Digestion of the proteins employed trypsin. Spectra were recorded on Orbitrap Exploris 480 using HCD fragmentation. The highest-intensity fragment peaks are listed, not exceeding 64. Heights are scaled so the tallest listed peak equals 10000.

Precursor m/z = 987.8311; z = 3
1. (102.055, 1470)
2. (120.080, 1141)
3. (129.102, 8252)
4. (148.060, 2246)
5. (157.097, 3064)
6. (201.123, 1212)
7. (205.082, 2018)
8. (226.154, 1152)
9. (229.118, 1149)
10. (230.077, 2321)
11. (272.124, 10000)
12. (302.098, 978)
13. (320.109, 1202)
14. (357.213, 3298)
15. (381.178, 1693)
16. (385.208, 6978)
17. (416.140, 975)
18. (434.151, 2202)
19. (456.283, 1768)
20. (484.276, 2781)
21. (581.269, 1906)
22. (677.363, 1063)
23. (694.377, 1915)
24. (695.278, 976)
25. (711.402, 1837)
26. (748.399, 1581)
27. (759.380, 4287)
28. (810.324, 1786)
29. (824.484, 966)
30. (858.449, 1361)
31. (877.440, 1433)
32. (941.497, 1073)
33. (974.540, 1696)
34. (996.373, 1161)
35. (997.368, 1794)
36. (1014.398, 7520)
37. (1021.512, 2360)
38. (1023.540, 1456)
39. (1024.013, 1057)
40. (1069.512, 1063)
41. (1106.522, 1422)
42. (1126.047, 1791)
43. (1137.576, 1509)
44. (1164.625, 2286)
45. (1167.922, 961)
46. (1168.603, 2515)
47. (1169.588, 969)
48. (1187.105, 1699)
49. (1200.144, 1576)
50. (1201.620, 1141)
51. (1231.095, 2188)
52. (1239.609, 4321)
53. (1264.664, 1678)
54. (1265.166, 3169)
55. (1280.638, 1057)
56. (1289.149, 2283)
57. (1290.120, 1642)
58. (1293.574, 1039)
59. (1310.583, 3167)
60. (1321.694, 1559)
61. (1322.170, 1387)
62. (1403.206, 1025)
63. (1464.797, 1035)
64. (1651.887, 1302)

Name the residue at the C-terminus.
Glutamate (E).

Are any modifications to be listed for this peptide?
No, none.

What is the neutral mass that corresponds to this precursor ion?
By the relation M = (m/z − 1.00728) × 3, M is 2960.471 Da.

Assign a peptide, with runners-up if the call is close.
GVDLVNLLEDIDKNLPKAPPADAENDGE
Posterior probability: 99%

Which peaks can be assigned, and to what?
272.12,b3
129.10,a2
1014.40,y10
385.21,b4
1239.61,y23 2+
357.21,a4
1265.17,b24 2+ isotope
1310.58,y13
157.10,b2
484.28,b5
230.08,int ND
1164.63,b22 2+
148.06,y1
434.15,y4
1231.10,y23-NH3 2+
205.08,y2
694.38,b7-NH3
711.40,b7
997.37,y10-NH3
1126.05,y21 2+
456.28,a5
974.54,b18 2+
381.18,int PPAD
1264.66,b24 2+
1200.14,b23 2+
1321.69,b25 2+
102.06,Imm-E
1651.89,b15
201.12,int DL-CO
320.11,y3
226.15,int PK
229.12,int DL
302.10,y3-H2O
416.14,y4-H2O
824.48,b8